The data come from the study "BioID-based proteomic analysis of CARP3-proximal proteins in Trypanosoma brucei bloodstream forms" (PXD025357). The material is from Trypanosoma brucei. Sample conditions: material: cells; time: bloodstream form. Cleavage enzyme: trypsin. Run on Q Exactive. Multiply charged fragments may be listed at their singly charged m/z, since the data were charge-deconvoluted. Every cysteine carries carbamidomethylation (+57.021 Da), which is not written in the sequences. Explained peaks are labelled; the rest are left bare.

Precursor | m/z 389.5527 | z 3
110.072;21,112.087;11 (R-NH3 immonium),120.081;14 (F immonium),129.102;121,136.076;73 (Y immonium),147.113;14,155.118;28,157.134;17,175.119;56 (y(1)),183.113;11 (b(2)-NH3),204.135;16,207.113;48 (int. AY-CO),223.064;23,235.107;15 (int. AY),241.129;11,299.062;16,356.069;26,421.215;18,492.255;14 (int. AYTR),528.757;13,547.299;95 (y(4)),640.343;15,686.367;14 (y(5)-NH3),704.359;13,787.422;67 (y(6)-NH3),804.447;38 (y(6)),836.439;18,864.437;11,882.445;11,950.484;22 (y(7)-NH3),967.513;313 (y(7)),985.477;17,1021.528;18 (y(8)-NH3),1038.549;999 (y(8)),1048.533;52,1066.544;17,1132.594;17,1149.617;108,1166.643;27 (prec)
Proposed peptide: KAYTRPQFR
Confidence: 99%
Modifications: none
Calculated mass: 1165.6356 Da
Precursor error: +0.6 ppm
Backbone bonds with an ion: 5 of 8
Protein match: Large ribosomal subunit protein uL23 (RPL23A, P41165)
Position in protein: 47-55
Species: Trypanosoma brucei
Order taken from the database: T4-R5, P6-F8